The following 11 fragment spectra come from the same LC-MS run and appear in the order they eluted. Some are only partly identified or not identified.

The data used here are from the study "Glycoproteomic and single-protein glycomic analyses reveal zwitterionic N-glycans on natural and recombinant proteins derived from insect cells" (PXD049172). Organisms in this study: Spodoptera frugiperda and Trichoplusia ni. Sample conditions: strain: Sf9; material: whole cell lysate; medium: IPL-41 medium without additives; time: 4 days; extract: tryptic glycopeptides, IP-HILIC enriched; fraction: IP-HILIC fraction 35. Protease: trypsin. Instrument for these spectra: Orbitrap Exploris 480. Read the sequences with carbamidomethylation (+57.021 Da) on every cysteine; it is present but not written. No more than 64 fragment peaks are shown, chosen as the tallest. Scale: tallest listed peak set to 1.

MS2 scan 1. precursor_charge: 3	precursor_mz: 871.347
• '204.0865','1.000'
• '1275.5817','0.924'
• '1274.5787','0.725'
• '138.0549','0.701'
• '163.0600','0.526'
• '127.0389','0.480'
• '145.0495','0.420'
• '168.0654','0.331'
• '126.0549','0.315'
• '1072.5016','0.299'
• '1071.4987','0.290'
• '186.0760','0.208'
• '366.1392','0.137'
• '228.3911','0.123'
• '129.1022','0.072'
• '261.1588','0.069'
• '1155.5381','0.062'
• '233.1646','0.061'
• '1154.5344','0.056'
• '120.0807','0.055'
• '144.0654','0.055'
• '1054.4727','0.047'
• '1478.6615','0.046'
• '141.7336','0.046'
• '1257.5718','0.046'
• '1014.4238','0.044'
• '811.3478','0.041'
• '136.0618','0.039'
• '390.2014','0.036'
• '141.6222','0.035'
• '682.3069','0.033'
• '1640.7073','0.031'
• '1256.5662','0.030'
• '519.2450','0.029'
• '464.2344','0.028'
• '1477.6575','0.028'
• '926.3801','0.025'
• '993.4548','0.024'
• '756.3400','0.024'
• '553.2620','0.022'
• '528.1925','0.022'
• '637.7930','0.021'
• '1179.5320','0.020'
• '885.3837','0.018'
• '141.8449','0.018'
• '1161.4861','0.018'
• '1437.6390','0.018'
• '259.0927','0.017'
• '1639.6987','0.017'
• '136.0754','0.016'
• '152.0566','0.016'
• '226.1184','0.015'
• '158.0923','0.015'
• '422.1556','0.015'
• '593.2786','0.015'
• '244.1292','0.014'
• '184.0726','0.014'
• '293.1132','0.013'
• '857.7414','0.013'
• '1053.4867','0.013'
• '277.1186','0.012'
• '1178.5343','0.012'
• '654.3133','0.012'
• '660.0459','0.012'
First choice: LFEEYEN[Glycan:HexNAc2Hex7]K
P(correct): 0.90
Formula: C107H166N12O62 | Calculated mass: 2611.0206 Da | Explained intensity: 67%
Marked peaks: 553.2620 [y4]; 261.1588 [b2]; 390.2014 [b3]; 519.2450 [b4]; 682.3069 [b5]; 811.3478 [b6]; 129.1022 [y1-H2O]; 244.1292 [y2-NH3]; 233.1646 [a2]; 654.3133 [a5]; 138.0549 [HexNAc fragment oxonium]; 144.0654 [HexNAc fragment oxonium]; 168.0654 [HexNAc-2H2O oxonium]; 186.0760 [HexNAc-H2O oxonium]; 204.0865 [HexNAc oxonium]; 366.1392 [HexHexNAc oxonium]; 528.1925 [Hex2HexNAc oxonium]; 637.7930 [Y1 2+]; 1071.4987 [Y0]; 1274.5787 [Y1]; 1477.6575 [Y2]; 1639.6987 [Y3]; 259.0927 [int EE]; 277.1186 [int FE]; 293.1132 [int EY]; 422.1556 [int EEY]; 120.0807 [Imm-F]; 136.0754 [Imm-Y]; 1072.5016 [Y0 isotope]; 1275.5817 [Y1 isotope]; 1478.6615 [Y2 isotope]; 1640.7073 [Y3 isotope]

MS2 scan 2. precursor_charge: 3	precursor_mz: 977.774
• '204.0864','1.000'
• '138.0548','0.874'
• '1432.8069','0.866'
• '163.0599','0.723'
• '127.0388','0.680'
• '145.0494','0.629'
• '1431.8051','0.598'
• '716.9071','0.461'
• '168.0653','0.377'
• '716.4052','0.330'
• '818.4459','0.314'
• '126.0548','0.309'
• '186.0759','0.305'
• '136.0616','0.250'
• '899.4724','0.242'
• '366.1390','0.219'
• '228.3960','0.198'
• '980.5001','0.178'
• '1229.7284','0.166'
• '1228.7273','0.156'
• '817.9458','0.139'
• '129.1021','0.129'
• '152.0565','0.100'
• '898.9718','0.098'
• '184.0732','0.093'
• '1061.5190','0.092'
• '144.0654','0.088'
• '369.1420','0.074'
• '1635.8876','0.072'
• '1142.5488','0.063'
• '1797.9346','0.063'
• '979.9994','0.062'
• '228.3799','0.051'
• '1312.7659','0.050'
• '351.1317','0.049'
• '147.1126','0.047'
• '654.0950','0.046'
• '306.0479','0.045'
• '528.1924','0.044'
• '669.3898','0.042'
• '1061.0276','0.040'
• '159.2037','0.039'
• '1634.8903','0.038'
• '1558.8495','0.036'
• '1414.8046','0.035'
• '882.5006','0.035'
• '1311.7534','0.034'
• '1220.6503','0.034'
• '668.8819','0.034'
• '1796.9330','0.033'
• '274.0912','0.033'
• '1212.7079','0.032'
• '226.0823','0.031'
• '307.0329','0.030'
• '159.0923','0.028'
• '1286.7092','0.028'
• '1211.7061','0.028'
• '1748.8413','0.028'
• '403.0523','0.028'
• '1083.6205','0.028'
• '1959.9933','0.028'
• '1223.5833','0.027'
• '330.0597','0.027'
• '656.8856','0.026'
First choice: LGAEGKLN[Glycan:HexNAc2Hex8]VTVK
P(correct): 0.90
Formula: C118H203N17O67 | Calculated mass: 2930.3000 Da | Explained intensity: 57%
Marked peaks: 147.1126 [y1]; 669.3898 [b7]; 882.5006 [b9]; 129.1021 [y1-H2O]; 138.0548 [HexNAc fragment oxonium]; 144.0654 [HexNAc fragment oxonium]; 168.0653 [HexNAc-2H2O oxonium]; 186.0759 [HexNAc-H2O oxonium]; 204.0864 [HexNAc oxonium]; 366.1390 [HexHexNAc oxonium]; 528.1924 [Hex2HexNAc oxonium]; 716.4052 [Y1 2+]; 817.9458 [Y2 2+]; 898.9718 [Y3 2+]; 979.9994 [Y4 2+]; 1061.0276 [Y5 2+]; 1228.7273 [Y0]; 1431.8051 [Y1]; 1634.8903 [Y2]; 1796.9330 [Y3]; 716.9071 [Y1 2+ isotope]; 1229.7284 [Y0 isotope]; 1432.8069 [Y1 isotope]; 1635.8876 [Y2 isotope]; 1797.9346 [Y3 isotope]

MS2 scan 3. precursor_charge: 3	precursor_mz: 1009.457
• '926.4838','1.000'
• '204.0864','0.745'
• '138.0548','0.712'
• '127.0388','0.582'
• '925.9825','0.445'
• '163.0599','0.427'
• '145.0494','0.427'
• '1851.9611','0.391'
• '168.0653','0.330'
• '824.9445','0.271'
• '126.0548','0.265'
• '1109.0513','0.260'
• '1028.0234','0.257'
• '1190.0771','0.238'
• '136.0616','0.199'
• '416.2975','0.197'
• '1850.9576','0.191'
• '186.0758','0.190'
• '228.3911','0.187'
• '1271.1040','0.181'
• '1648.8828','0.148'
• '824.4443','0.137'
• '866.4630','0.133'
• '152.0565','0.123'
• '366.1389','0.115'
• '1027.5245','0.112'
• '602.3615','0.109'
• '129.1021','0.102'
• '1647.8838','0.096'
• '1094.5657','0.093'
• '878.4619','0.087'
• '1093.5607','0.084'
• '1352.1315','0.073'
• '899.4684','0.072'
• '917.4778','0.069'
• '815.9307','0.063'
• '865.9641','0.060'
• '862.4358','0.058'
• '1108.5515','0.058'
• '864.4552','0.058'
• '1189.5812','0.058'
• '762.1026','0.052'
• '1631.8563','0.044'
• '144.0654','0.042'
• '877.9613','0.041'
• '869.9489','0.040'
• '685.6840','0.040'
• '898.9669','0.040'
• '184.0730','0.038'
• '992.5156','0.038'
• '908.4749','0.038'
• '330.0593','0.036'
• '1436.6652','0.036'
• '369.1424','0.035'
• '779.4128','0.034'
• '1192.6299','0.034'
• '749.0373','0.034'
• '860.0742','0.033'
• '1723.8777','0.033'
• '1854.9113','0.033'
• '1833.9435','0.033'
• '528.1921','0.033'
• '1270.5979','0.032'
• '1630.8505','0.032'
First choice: KAAAN[Glycan:HexNAc2Hex6]VTQFDADLRK
P(correct): 0.90
Formula: C123H204N24O63 | Calculated mass: 3025.3497 Da | Explained intensity: 50%
Marked peaks: 416.2975 [y3]; 602.3615 [y5]; 864.4552 [y7]; 992.5156 [y8]; 1093.5607 [y9]; 1192.6299 [y10]; 129.1021 [y1-H2O]; 138.0548 [HexNAc fragment oxonium]; 144.0654 [HexNAc fragment oxonium]; 168.0653 [HexNAc-2H2O oxonium]; 186.0758 [HexNAc-H2O oxonium]; 204.0864 [HexNAc oxonium]; 366.1389 [HexHexNAc oxonium]; 528.1921 [Hex2HexNAc oxonium]; 824.4443 [Y0 2+]; 925.9825 [Y1 2+]; 1027.5245 [Y2 2+]; 1108.5515 [Y3 2+]; 1189.5812 [Y4 2+]; 1270.5979 [Y5 2+]; 1647.8838 [Y0]; 1850.9576 [Y1]; 824.9445 [Y0 2+ isotope]; 1028.0234 [Y2 2+ isotope]; 1094.5657 [y9 isotope]; 1648.8828 [Y0 isotope]; 1851.9611 [Y1 isotope]

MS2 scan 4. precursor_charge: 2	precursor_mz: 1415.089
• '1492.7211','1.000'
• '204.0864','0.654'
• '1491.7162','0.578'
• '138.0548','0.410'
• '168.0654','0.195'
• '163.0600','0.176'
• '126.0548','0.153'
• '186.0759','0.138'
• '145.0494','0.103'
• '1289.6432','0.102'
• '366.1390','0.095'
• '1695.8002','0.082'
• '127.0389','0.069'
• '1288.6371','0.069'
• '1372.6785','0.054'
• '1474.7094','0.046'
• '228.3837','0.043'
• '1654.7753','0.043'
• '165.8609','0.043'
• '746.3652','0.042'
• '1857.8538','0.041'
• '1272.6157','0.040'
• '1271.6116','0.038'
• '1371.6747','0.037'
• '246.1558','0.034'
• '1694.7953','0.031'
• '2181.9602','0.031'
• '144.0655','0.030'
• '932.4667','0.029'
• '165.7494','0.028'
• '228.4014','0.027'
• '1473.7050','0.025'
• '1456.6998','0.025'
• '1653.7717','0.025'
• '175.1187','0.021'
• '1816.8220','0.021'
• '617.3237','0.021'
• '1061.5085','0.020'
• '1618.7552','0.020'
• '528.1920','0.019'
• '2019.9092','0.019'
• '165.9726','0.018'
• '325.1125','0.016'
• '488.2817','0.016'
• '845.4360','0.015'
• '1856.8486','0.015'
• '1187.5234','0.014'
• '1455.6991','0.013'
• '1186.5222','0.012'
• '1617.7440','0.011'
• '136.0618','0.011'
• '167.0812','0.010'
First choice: IN[Glycan:HexNAc2Hex7]ESVEELEAR
P(correct): 0.90
Formula: C111H185N17O67 | Calculated mass: 2828.1592 Da | Explained intensity: 73%
Marked peaks: 175.1187 [y1]; 246.1558 [y2]; 488.2817 [y4]; 617.3237 [y5]; 746.3652 [y6]; 845.4360 [y7]; 932.4667 [y8]; 1061.5085 [y9]; 138.0548 [HexNAc fragment oxonium]; 144.0655 [HexNAc fragment oxonium]; 168.0654 [HexNAc-2H2O oxonium]; 186.0759 [HexNAc-H2O oxonium]; 204.0864 [HexNAc oxonium]; 366.1390 [HexHexNAc oxonium]; 528.1920 [Hex2HexNAc oxonium]; 1288.6371 [Y0]; 1491.7162 [Y1]; 1694.7953 [Y2]; 1856.8486 [Y3]; 1289.6432 [Y0 isotope]; 1492.7211 [Y1 isotope]

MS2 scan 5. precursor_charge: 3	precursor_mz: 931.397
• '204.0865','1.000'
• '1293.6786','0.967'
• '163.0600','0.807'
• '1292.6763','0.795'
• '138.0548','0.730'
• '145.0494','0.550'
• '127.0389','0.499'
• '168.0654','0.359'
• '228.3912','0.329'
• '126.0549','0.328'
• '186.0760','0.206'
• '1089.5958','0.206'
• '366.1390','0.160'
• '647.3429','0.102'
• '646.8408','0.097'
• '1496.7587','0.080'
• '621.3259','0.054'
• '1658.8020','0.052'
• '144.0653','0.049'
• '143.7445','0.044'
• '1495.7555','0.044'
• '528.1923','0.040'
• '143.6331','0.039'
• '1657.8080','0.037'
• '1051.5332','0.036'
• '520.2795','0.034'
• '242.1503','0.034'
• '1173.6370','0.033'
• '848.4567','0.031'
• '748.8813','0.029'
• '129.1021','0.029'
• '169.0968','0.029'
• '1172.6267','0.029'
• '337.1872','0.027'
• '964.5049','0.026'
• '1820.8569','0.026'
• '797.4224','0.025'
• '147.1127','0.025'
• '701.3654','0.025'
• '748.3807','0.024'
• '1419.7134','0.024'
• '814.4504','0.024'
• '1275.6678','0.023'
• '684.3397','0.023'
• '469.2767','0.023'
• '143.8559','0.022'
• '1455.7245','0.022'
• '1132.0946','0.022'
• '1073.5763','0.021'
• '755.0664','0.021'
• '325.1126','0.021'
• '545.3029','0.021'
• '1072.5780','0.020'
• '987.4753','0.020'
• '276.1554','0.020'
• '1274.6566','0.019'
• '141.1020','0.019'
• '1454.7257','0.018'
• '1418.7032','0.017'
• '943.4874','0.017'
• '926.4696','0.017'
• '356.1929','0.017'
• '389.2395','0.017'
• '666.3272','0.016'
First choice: IQN[Glycan:HexNAc2Hex8]LTMIEK
P(correct): 0.90
Formula: C111H190N14O65S | Calculated mass: 2791.1713 Da | Explained intensity: 63%
Marked peaks: 147.1127 [y1]; 276.1554 [y2]; 389.2395 [y3]; 520.2795 [y4]; 621.3259 [y5]; 848.4567 [y7]; 242.1503 [b2]; 356.1929 [b3]; 469.2767 [b4]; 701.3654 [b6]; 814.4504 [b7]; 943.4874 [b8]; 129.1021 [y1-H2O]; 684.3397 [b6-NH3]; 797.4224 [b7-NH3]; 926.4696 [b8-NH3]; 138.0548 [HexNAc fragment oxonium]; 144.0653 [HexNAc fragment oxonium]; 168.0654 [HexNAc-2H2O oxonium]; 186.0760 [HexNAc-H2O oxonium]; 204.0865 [HexNAc oxonium]; 366.1390 [HexHexNAc oxonium]; 528.1923 [Hex2HexNAc oxonium]; 545.3029 [Y0 2+]; 646.8408 [Y1 2+]; 748.3807 [Y2 2+]; 1089.5958 [Y0]; 1292.6763 [Y1]; 1495.7555 [Y2]; 1657.8080 [Y3]; 647.3429 [Y1 2+ isotope]; 748.8813 [Y2 2+ isotope]; 1293.6786 [Y1 isotope]; 1658.8020 [Y3 isotope]

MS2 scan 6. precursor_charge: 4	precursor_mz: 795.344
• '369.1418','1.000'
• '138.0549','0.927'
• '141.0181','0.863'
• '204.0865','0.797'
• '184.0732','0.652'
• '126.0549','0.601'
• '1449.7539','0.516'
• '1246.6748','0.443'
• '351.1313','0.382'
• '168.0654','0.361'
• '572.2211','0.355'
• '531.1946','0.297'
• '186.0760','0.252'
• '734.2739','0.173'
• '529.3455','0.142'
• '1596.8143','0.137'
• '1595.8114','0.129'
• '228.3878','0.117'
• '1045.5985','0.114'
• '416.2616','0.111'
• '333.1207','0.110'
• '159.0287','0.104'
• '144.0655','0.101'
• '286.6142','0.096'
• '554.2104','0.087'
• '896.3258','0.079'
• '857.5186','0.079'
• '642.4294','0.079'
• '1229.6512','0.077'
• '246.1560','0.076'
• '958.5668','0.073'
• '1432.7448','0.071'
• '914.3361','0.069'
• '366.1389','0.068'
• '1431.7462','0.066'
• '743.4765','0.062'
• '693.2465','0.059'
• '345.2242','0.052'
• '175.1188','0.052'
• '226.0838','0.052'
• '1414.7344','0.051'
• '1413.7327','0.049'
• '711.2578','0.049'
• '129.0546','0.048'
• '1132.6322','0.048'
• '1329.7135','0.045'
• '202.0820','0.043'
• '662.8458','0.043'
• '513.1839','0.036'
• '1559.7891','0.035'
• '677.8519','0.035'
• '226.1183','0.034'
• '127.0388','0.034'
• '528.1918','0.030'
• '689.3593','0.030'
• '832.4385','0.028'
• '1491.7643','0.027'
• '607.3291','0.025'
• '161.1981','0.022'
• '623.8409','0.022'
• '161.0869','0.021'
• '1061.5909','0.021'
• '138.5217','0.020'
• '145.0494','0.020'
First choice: N[Glycan:HexNAc4Hex6Fuc1]SSTNTLLAVAR as its M+1 isotope
P(correct): 0.90
Formula: C125H213N21O73 | Calculated mass: 3176.3601 Da | Explained intensity: 50%
Marked peaks: 175.1188 [y1]; 246.1560 [y2]; 345.2242 [y3]; 416.2616 [y4]; 529.3455 [y5]; 642.4294 [y6]; 743.4765 [y7]; 857.5186 [y8]; 958.5668 [y9]; 1045.5985 [y10]; 1132.6322 [y11]; 202.0820 [b2]; 184.0732 [b2-H2O]; 138.0549 [HexNAc fragment oxonium]; 144.0655 [HexNAc fragment oxonium]; 168.0654 [HexNAc-2H2O oxonium]; 186.0760 [HexNAc-H2O oxonium]; 204.0865 [HexNAc oxonium]; 366.1389 [HexHexNAc oxonium]; 528.1918 [Hex2HexNAc oxonium]; 623.8409 [Y0 2+]; 1246.6748 [Y0]; 1449.7539 [Y1]; 1595.8114 [Y1+Fuc]; 1596.8143 [Y1+Fuc isotope]

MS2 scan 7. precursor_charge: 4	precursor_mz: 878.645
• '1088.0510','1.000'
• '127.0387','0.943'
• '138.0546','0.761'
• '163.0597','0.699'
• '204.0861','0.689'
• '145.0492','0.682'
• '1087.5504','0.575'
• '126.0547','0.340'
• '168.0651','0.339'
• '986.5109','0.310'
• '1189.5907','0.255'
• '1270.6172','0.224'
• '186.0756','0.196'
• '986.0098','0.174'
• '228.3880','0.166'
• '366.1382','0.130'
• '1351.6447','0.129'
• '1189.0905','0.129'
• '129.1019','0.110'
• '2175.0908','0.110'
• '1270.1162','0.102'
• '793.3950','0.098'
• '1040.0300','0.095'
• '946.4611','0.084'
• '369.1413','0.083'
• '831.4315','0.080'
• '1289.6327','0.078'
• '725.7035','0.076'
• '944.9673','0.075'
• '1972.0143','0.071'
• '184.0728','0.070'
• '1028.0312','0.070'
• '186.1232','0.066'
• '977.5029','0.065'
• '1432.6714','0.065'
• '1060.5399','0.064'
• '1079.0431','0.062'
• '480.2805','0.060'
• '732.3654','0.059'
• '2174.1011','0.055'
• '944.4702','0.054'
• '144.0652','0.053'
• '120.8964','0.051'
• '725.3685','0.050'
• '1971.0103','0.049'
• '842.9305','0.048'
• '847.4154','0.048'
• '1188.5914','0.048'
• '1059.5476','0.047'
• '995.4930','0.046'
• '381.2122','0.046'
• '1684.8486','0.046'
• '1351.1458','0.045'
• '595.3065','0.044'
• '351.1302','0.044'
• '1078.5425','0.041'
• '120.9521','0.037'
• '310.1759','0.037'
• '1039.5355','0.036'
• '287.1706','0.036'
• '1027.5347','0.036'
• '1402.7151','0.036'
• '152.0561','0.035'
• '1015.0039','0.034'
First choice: GKTPAN[Glycan:HexNAc2Hex7]LTEIDVHDVAYK
P(correct): 0.90
Formula: C145H235N25O74 | Calculated mass: 3510.5394 Da | Explained intensity: 61%
Marked peaks: 310.1759 [y2]; 381.2122 [y3]; 480.2805 [y4]; 595.3065 [y5]; 732.3654 [y6]; 831.4315 [y7]; 946.4611 [y8]; 1059.5476 [y9]; 1188.5914 [y10]; 1289.6327 [y11]; 1402.7151 [y12]; 1684.8486 [y15]; 842.9305 [y15 2+]; 186.1232 [b2]; 287.1706 [b3]; 129.1019 [y1-H2O]; 138.0546 [HexNAc fragment oxonium]; 144.0652 [HexNAc fragment oxonium]; 168.0651 [HexNAc-2H2O oxonium]; 186.0756 [HexNAc-H2O oxonium]; 204.0861 [HexNAc oxonium]; 366.1382 [HexHexNAc oxonium]; 725.3685 [Y1 3+]; 986.0098 [Y0 2+]; 1087.5504 [Y1 2+]; 1189.0905 [Y2 2+]; 1270.1162 [Y3 2+]; 1351.1458 [Y4 2+]; 1971.0103 [Y0]; 2174.1011 [Y1]; 725.7035 [Y1 3+ isotope]; 986.5109 [Y0 2+ isotope]; 1088.0510 [Y1 2+ isotope]; 1189.5907 [Y2 2+ isotope]; 1270.6172 [Y3 2+ isotope]; 1351.6447 [Y4 2+ isotope]; 1972.0143 [Y0 isotope]; 2175.0908 [Y1 isotope]

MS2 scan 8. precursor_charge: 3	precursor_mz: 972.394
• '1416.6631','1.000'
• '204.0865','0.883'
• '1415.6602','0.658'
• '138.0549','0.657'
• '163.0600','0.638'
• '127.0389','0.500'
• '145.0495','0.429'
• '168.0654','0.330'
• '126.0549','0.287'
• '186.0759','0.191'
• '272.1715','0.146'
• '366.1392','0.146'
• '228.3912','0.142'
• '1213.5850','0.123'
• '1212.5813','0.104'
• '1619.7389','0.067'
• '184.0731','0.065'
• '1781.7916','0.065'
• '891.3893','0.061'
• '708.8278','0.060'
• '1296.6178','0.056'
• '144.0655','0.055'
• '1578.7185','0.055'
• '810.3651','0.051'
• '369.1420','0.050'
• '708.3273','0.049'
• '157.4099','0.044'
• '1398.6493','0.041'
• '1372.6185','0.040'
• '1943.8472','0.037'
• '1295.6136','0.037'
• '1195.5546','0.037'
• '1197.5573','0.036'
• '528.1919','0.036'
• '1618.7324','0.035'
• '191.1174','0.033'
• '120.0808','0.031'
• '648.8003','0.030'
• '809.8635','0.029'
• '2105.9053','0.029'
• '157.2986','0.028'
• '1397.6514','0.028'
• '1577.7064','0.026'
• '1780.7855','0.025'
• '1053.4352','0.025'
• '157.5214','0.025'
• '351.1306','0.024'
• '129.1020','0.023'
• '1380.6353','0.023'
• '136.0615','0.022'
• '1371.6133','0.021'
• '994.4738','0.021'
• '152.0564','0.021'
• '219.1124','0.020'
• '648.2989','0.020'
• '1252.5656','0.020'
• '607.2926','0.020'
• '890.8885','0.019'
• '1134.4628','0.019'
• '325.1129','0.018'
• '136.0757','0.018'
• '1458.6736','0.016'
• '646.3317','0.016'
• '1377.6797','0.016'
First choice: AFSFN[Glycan:HexNAc2Hex8]CTIPR
P(correct): 0.90
Formula: C118H187N17O65S | Calculated mass: 2914.1571 Da | Explained intensity: 61%
Marked peaks: 272.1715 [y2]; 646.3317 [y5]; 994.4738 [y8]; 219.1124 [b2]; 191.1174 [a2]; 138.0549 [HexNAc fragment oxonium]; 144.0655 [HexNAc fragment oxonium]; 168.0654 [HexNAc-2H2O oxonium]; 186.0759 [HexNAc-H2O oxonium]; 204.0865 [HexNAc oxonium]; 366.1392 [HexHexNAc oxonium]; 528.1919 [Hex2HexNAc oxonium]; 648.2989 [Y4 3+]; 708.3273 [Y1 2+]; 809.8635 [Y2 2+]; 890.8885 [Y3 2+]; 1212.5813 [Y0]; 1415.6602 [Y1]; 1618.7324 [Y2]; 1780.7855 [Y3]; 120.0808 [Imm-F]; 708.8278 [Y1 2+ isotope]; 810.3651 [Y2 2+ isotope]; 1213.5850 [Y0 isotope]; 1416.6631 [Y1 isotope]; 1619.7389 [Y2 isotope]

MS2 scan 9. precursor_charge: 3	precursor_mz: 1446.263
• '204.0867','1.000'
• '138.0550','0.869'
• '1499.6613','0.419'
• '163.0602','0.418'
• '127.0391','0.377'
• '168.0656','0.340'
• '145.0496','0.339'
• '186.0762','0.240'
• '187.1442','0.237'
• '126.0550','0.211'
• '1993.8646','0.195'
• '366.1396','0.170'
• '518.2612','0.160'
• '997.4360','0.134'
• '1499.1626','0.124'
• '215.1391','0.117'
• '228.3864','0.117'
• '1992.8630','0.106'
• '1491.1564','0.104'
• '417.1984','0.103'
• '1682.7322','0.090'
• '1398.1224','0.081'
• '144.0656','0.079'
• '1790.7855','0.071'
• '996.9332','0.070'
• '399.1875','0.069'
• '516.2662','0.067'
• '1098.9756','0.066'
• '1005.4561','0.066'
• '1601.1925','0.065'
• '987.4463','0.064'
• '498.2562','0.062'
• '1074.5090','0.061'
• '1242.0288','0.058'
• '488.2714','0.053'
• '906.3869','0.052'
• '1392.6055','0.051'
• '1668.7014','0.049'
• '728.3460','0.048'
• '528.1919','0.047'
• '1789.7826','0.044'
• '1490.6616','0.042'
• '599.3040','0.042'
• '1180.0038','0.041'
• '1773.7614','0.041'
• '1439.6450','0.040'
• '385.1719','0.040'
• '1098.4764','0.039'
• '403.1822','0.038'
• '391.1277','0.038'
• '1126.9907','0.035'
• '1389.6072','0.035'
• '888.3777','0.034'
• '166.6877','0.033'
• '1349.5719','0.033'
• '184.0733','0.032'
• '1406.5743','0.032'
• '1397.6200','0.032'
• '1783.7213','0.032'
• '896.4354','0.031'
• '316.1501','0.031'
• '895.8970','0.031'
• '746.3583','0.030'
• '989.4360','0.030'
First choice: TLSDVTECVPIDNFGCDGHEN[Glycan:HexNAc2Hex7]STVK as its M+2 isotope
P(correct): 0.90
Formula: C173H276N34O90S2 | Calculated mass: 4333.7507 Da | Explained intensity: 59%
Marked peaks: 1789.7826 [y16]; 215.1391 [b2]; 417.1984 [b4]; 516.2662 [b5]; 746.3583 [b7]; 906.3869 [b8]; 1005.4561 [b9]; 399.1875 [b4-H2O]; 498.2562 [b5-H2O]; 599.3040 [b6-H2O]; 728.3460 [b7-H2O]; 888.3777 [b8-H2O]; 987.4463 [b9-H2O]; 1790.7855 [b16-H2O]; 187.1442 [a2]; 488.2714 [a5]; 138.0550 [HexNAc fragment oxonium]; 144.0656 [HexNAc fragment oxonium]; 168.0656 [HexNAc-2H2O oxonium]; 186.0762 [HexNAc-H2O oxonium]; 204.0867 [HexNAc oxonium]; 366.1396 [HexHexNAc oxonium]; 528.1919 [Hex2HexNAc oxonium]; 1397.6200 [Y0 2+]; 1499.1626 [Y1 2+]; 316.1501 [int LSD]; 391.1277 [int TEC]; 403.1822 [int SDVT]; 1398.1224 [Y0 2+ isotope]; 1499.6613 [Y1 2+ isotope]

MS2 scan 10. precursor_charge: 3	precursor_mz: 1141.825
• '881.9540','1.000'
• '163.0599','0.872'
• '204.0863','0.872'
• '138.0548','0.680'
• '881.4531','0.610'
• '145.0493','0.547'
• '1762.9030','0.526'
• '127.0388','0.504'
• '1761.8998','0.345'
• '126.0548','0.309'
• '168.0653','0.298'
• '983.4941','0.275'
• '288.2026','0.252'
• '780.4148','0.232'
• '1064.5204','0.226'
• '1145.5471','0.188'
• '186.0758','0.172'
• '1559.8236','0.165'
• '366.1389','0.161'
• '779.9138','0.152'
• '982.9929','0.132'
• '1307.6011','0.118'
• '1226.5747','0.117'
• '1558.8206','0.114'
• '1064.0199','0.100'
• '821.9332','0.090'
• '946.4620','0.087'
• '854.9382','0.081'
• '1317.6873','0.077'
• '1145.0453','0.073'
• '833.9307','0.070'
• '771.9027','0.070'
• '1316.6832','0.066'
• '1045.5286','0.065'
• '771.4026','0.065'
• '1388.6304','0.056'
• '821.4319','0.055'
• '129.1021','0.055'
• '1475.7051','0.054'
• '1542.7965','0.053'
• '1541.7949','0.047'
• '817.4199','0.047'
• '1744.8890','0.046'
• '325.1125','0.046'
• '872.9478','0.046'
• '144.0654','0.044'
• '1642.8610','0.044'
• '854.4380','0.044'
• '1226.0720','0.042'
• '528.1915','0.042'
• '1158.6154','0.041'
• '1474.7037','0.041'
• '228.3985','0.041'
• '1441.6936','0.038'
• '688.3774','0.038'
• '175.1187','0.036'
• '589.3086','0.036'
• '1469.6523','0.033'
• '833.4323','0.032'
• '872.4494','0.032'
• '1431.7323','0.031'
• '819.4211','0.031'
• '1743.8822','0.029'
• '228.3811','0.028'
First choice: KN[Glycan:HexNAc2Hex9]GTLVEEVWDLR
P(correct): 0.90
Formula: C139H227N21O77 | Calculated mass: 3422.4493 Da | Explained intensity: 67%
Marked peaks: 175.1187 [y1]; 288.2026 [y2]; 589.3086 [y4]; 688.3774 [y5]; 817.4199 [y6]; 946.4620 [y7]; 1045.5286 [y8]; 1158.6154 [y9]; 1316.6832 [y11]; 138.0548 [HexNAc fragment oxonium]; 144.0654 [HexNAc fragment oxonium]; 168.0653 [HexNAc-2H2O oxonium]; 186.0758 [HexNAc-H2O oxonium]; 204.0863 [HexNAc oxonium]; 366.1389 [HexHexNAc oxonium]; 528.1915 [Hex2HexNAc oxonium]; 779.9138 [Y0 2+]; 881.4531 [Y1 2+]; 982.9929 [Y2 2+]; 1064.0199 [Y3 2+]; 1145.0453 [Y4 2+]; 1226.0720 [Y5 2+]; 1558.8206 [Y0]; 1761.8998 [Y1]; 780.4148 [Y0 2+ isotope]; 881.9540 [Y1 2+ isotope]; 983.4941 [Y2 2+ isotope]; 1064.5204 [Y3 2+ isotope]; 1145.5471 [Y4 2+ isotope]; 1226.5747 [Y5 2+ isotope]; 1317.6873 [y11 isotope]; 1559.8236 [Y0 isotope]; 1762.9030 [Y1 isotope]

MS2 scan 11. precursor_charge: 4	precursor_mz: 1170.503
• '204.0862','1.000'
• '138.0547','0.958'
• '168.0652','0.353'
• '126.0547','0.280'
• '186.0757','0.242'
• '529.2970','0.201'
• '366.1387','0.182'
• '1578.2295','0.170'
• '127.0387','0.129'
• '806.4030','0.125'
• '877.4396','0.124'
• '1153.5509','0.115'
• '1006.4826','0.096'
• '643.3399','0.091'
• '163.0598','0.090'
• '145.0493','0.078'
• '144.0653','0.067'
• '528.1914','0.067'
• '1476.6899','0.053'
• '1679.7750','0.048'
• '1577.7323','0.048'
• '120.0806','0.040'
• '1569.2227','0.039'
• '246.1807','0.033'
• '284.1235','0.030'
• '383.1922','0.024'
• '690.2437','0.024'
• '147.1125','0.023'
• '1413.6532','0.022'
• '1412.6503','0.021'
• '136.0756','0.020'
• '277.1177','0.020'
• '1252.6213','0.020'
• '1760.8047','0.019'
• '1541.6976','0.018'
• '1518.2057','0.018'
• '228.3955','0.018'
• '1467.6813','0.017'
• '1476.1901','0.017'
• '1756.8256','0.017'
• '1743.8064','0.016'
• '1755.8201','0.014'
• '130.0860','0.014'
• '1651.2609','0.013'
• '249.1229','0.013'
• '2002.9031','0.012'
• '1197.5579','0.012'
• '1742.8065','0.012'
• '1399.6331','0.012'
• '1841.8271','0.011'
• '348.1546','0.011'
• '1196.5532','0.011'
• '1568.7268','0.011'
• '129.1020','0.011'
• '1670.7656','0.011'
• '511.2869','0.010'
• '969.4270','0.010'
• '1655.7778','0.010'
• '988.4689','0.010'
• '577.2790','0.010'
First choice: no confident match